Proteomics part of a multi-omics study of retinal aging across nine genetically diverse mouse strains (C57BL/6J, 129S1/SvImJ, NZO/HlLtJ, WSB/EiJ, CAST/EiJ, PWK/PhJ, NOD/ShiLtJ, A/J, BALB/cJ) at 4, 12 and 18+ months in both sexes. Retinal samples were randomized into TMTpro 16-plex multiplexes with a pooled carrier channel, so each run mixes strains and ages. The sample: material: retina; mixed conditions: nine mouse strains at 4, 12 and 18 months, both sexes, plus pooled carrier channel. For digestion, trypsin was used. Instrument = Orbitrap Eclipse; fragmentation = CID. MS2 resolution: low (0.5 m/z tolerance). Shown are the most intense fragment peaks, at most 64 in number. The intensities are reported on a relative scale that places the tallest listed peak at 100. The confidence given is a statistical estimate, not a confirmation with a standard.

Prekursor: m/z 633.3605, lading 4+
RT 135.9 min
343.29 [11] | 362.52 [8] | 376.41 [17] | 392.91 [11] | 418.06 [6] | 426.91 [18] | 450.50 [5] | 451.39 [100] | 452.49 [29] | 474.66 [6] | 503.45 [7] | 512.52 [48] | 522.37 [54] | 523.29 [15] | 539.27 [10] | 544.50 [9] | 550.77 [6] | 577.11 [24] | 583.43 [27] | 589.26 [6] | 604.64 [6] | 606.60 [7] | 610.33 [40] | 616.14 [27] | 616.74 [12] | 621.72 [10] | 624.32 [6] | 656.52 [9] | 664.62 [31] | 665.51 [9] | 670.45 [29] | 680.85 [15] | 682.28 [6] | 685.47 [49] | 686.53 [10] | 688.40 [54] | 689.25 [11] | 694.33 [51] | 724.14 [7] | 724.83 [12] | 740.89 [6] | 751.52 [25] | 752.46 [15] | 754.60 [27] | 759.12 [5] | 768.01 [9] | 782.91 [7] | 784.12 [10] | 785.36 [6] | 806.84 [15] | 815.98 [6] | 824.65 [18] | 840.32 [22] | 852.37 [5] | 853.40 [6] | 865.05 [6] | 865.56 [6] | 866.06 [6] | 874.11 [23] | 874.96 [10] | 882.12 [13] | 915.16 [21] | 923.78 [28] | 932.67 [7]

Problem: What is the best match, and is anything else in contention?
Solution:
#1 (+304.21)-FWITNGPDADILVVYAK(+304.21) - 0.99

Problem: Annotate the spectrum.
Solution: 451.39 = y1; 522.37 = y2; 685.47 = y3; 610.33 = a2; 452.49 = y1 isotope; 923.78 = b14^2; 754.60 = y11^2; 751.52 = b3; 874.11 = b13^2; 840.32 = y13^2; 824.65 = b12^2; 523.29 = y2 isotope; 752.46 = b3 isotope; 392.91 = y4^2; 343.29 = y3^2; 686.53 = y3 isotope; 768.01 = b11^2; 865.05 = b13-H2O^2

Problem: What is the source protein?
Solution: Isovaleryl-CoA dehydrogenase, mitochondrial (Ivd, Q9JHI5), residues 195 to 211.

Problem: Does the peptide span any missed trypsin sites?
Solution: None were missed.

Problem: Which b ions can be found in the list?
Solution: b3, b11, b12, b13 and b14.